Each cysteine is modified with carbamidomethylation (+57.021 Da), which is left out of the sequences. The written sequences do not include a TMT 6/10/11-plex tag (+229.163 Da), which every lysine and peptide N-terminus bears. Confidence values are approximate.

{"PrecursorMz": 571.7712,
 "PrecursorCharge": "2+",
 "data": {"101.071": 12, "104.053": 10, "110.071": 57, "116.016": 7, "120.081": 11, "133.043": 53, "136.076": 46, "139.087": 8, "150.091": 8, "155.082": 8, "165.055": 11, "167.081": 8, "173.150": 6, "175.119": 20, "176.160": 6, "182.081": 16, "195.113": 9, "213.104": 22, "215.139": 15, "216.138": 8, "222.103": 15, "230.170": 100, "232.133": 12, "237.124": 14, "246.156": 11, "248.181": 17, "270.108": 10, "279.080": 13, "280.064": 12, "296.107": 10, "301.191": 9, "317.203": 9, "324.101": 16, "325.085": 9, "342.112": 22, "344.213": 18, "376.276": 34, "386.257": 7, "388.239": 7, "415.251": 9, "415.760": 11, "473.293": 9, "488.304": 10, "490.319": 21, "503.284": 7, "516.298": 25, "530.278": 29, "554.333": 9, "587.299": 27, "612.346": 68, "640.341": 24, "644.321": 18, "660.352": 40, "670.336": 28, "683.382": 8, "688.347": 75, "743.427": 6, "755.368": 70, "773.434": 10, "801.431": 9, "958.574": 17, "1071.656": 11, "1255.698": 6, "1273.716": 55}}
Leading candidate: NADGTICY, probability 99%
Mods: only the fixed ones
Elemental formula: C45[13C]4H76N11[15N]O17S
Monoisotopic mass: 1141.5277 Da
Matched intensity: 39%
Cleavages seen: 7 of 7
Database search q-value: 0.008
Species: Homo sapiens
Order taken from the database: none
Explained peaks: immonium C(cam) = 133.043; immonium Y = 136.076; y1 = 182.081; intact tag = 230.170; y2-H2O = 324.101; y2 = 342.112; b1 = 344.213; b2 = 415.251; b3 = 530.278; b4 = 587.299; a5 = 660.352; b5-H2O = 670.336; b5 = 688.347; a6 = 773.434; b6 = 801.431

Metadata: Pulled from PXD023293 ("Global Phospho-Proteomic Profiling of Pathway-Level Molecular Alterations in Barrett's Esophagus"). The sample was sourced from Homo sapiens. The protease here was trypsin. MS/MS acquired on Q Exactive HF-X. Fragments with a clear isotope pattern were recalculated as singly charged ions.